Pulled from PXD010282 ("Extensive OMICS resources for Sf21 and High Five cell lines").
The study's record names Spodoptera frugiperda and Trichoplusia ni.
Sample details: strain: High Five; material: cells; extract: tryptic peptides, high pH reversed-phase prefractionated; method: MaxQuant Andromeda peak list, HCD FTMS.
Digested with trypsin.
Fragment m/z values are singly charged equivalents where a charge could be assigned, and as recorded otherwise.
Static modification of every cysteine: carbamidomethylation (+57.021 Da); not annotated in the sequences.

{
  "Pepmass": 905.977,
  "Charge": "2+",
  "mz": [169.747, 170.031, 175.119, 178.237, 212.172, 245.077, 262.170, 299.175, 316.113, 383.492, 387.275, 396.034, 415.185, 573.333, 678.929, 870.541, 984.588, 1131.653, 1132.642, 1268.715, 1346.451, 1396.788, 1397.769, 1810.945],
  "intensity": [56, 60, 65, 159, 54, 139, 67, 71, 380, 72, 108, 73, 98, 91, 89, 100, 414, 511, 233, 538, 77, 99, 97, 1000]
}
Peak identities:
y1: 175.12
y3: 387.28
y5: 573.33
y8: 870.54
y9: 984.59
y10: 1131.65
y11: 1268.72
y12: 1396.79
b2: 245.08
b3: 316.11
b4: 415.19
parent: 1810.95
Suggested sequence: DEAVQHFNALLADLVR 0.99
Mods: none
Elemental formula: C80H127N23O25
Monoisotopic mass: 1809.9373 Da
Backbone bonds with an ion: 10 of 15
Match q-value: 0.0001
Stretches of unproven order: D1-E2, A9-L11, A12-D13, L14-V15